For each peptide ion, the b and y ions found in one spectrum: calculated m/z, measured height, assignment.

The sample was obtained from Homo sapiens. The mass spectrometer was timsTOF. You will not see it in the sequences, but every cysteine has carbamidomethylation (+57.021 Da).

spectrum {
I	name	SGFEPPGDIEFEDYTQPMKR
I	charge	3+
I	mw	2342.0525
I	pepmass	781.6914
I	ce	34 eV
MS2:
  292.129: 30 <b3+>
  421.172: 78 <b4+>
  531.307: 89 <y4+>
  659.366: 67 <y5+>
  913.425: 39 <y15++>
  923.477: 36 <y7+>
  961.951: 100 <y16++>
  1026.473: 50 <y17++>
  1314.615: 67 <y10+>
}

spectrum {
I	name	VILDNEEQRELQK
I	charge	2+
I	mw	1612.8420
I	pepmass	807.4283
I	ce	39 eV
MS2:
  441.271: 51 <b4+>
  555.314: 90 <b5+>
  673.399: 44 <y5+>
  801.458: 80 <y6+>
  941.457: 100 <b8+>
  1097.559: 98 <b9+>
  1173.586: 93 <y9+>
  1339.685: 59 <b11+>
  1401.697: 72 <y11+>
}

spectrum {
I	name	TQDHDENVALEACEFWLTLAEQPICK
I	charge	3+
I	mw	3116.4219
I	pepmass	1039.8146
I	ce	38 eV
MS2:
  307.143: 51 <y2+>
  517.280: 70 <y4+>
  530.279: 100 <y9++>
  645.339: 29 <y5+>
  753.395: 84 <y12++>
  774.381: 69 <y6+>
  845.419: 51 <y7+>
  958.503: 32 <y8+>
  973.405: 63 <b16++>
  1010.417: 24 <b9+>
  1029.947: 38 <b17++>
  1059.550: 69 <y9+>
  1080.471: 78 <b18++>
  1123.501: 23 <b10+>
  1172.531: 84 <b20++>
  1172.634: 26 <y10+>
  1237.052: 72 <b21++>
  1301.082: 56 <b22++>
  1323.581: 38 <b12+>
  1358.714: 78 <y11+>
  1505.782: 39 <y12+>
}

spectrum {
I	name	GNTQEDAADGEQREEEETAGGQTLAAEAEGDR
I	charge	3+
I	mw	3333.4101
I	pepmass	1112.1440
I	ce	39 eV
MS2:
  347.167: 80 <y3+>
  530.221: 68 <b5+>
  547.247: 50 <y5+>
  673.321: 66 <y14++>
  676.290: 56 <y6+>
  747.327: 33 <y7+>
  787.322: 50 <b8+>
  818.364: 55 <y8+>
  902.349: 91 <b9+>
  995.399: 60 <b18++>
  1032.496: 57 <y10+>
  1087.939: 36 <b21++>
  1088.413: 19 <b11+>
  1151.968: 93 <b22++>
  1160.554: 41 <y11+>
  1274.555: 74 <y24++>
  1294.553: 100 <b25++>
  1330.071: 32 <b26++>
  1345.592: 31 <y26++>
  1372.572: 30 <b13+>
  1394.592: 83 <b27++>
  1403.106: 37 <y27++>
  1446.682: 36 <y15+>
}

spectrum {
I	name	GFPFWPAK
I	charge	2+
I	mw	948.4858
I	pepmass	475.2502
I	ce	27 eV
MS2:
  315.203: 46 <y3+>
  501.282: 57 <y4+>
  635.298: 29 <b5+>
  648.350: 72 <y5+>
  745.403: 100 <y6+>
}

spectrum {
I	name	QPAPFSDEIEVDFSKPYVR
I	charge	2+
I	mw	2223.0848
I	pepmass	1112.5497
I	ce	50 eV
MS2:
  534.303: 67 <y4+>
  743.336: 75 <b7+>
  985.463: 58 <b9+>
  1011.526: 100 <y8+>
  1110.594: 41 <y9+>
  1239.637: 90 <y10+>
  1328.600: 39 <b12+>
}

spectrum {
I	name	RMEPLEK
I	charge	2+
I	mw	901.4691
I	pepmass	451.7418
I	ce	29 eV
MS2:
  288.149: 23 <b2+>
  389.239: 25 <y3+>
  417.191: 41 <b3+>
  486.292: 25 <y4+>
  514.244: 11 <b4+>
  615.335: 31 <y5+>
  627.328: 100 <b5+>
  756.371: 45 <b6+>
}